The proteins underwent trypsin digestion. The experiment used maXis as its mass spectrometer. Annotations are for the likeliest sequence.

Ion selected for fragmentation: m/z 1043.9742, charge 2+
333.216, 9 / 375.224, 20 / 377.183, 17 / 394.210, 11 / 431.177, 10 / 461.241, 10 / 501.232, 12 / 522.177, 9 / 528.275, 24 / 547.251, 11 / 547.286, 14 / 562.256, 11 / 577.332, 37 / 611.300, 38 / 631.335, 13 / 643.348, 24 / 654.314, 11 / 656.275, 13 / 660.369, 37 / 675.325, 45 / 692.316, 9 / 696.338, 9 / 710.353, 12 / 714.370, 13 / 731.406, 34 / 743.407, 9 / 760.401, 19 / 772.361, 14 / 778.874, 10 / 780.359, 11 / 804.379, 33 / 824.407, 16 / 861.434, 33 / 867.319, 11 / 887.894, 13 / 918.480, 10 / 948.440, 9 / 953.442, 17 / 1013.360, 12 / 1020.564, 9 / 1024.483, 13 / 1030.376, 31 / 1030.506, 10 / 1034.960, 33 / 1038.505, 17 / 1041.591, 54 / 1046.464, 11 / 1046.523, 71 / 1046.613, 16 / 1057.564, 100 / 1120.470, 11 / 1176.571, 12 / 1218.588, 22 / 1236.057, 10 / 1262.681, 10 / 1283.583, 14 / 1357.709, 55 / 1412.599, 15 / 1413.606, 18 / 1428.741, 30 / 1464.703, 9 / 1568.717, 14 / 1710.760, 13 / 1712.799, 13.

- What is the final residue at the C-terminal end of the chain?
  Arginine, R.

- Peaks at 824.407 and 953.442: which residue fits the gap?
  They sit 129.035 apart, and that matches glutamate (E) (residue mass 129.043).

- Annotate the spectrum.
  m/z 501.232: b4-18
m/z 611.300: y4
m/z 675.325: b6
m/z 710.353: y5
m/z 804.379: b7
m/z 824.407: y6
m/z 948.440: b9
m/z 953.442: y7
m/z 1024.483: y8
m/z 1034.960: parent-18^2
m/z 1283.583: y11
m/z 1412.599: y12
m/z 1413.606: y12 M+1
m/z 1568.717: y14

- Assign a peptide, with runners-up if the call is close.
  LEEFGVEGSDAENVC(cam)YLR [firm, 99%]
Probable second peptide in the scan: NYVDMDEYPVTTELQNR/2 at m/z 1043.97, with b3 377.183, b7 867.319, b8 1030.376, y9 1057.564, y12 1464.703, y14 1710.760